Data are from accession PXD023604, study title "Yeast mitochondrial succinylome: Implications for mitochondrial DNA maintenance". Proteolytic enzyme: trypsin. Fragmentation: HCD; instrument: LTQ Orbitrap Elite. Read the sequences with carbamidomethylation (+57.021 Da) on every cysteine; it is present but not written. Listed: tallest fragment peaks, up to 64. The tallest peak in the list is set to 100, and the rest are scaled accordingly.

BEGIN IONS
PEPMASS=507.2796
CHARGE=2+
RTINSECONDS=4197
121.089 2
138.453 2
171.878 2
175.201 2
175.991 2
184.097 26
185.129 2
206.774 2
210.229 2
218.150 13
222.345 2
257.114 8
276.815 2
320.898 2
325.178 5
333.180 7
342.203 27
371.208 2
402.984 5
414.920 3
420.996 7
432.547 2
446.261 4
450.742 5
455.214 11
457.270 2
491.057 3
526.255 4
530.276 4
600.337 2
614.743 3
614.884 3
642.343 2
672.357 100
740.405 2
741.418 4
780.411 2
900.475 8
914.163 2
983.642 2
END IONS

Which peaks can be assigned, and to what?
218.150  y2 +AK
333.180  y3 +D
446.261  y4 +I
672.357  y6 +PE
900.475  y7 +K[Succinyl]
450.742  y7++
342.203  b2 +IK[Succinyl]
325.178  b2-NH3
455.214  internal-K[Succinyl]PE
526.255  internal-PEIDA

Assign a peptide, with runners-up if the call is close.
1. IK[Succinyl]PEIDAK [0.99]

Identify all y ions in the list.
y2, y3, y4, y6 and y7.